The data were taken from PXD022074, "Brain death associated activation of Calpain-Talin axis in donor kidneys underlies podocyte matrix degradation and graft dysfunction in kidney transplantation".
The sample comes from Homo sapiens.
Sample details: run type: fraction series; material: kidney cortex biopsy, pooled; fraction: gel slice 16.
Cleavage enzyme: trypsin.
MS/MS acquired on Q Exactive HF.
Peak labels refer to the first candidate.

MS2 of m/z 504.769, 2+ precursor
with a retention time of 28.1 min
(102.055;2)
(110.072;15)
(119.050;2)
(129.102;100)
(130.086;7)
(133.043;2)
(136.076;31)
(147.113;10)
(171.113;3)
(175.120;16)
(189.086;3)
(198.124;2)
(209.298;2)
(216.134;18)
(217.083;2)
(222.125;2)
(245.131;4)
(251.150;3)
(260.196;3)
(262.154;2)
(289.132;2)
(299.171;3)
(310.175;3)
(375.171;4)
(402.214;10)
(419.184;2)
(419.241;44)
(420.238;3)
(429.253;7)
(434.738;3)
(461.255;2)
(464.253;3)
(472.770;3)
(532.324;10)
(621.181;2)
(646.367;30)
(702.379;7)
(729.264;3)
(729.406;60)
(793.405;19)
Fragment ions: 175.120 is y1; 198.124 is b2-H2O; 216.134 is b2; 299.171 is b3-CH4SO; 375.171 is M(ox)NI internal; 402.214 is y3-NH3; 419.241 is y3; 429.253 is y7-CH4SO^2; 461.255 is y7^2; 472.770 is precursor-CH4SO^2; 532.324 is y4; 646.367 is y5; 729.406 is y6-CH4SO; 793.405 is y6
Suggested sequence: SKM(ox)NIPFR [0.99]
Mods: oxidation on M3
Elemental formula: C44H73N13O12S
Bonds covered: 6 of 7
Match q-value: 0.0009
Source protein: Phosphoserine aminotransferase (PSAT1, Q9Y617)
Position in protein: 299-306
Organism: Homo sapiens
Stretches of unproven order: P6-F7